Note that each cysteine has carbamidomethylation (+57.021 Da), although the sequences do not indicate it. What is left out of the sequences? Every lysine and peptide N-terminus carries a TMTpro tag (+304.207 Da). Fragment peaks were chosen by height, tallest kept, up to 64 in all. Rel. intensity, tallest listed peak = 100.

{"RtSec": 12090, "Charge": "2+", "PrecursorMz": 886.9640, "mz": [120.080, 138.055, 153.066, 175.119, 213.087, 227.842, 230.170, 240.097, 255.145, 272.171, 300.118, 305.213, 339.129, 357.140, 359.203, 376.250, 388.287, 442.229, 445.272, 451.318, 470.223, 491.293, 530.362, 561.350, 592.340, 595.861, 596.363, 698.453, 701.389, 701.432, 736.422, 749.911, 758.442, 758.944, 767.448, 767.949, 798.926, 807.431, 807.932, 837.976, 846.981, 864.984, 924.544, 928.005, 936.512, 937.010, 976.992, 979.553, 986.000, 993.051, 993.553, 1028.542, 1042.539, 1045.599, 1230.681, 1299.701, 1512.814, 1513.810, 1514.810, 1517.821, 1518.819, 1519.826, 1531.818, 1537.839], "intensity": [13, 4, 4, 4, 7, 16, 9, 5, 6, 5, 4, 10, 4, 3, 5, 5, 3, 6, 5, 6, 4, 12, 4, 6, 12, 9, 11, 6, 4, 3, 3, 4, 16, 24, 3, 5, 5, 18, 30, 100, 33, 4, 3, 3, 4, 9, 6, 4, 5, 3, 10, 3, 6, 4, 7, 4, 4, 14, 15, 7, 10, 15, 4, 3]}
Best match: AS[+79.9663]GQAFELILSPR
ID confidence: 0.99
Modifications: phosphorylation on S2
Formula: C70[13C]7H127N18[15N]2O25P
Precursor mass error: -3.4 ppm
Source protein: Stathmin (STMN1, P16949)
Protein positions: 15-27
Taxon: Homo sapiens
Measured neutral mass: 1771.913 Da
Residues whose order the peaks leave open: G3-Q4, A5-E7
Peak identities: 120.080 (imm F), 175.119 (y1), 255.145 (y2-NH3), 272.171 (y2), 305.213 (cleaved tag), 359.203 (y3), 376.250 (b1), 445.272 (b2-H3PO4), 698.453 (y6), 701.389 (b5-H3PO4), 837.976 (precursor-H3PO4 2+), 1045.599 (y9), 1230.681 (y11), 1299.701 (y12-H3PO4)

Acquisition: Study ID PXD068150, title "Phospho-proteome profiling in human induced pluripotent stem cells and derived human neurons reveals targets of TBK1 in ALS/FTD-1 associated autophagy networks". The origin of the sample is Homo sapiens. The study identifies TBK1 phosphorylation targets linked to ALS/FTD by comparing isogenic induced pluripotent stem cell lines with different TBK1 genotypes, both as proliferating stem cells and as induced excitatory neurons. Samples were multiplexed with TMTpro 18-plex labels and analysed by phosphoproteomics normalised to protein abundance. Conditions of this sample: method: TMTpro 18-plex, Orbitrap HCD MS2. Protease: trypsin. Fragmentation type: HCD.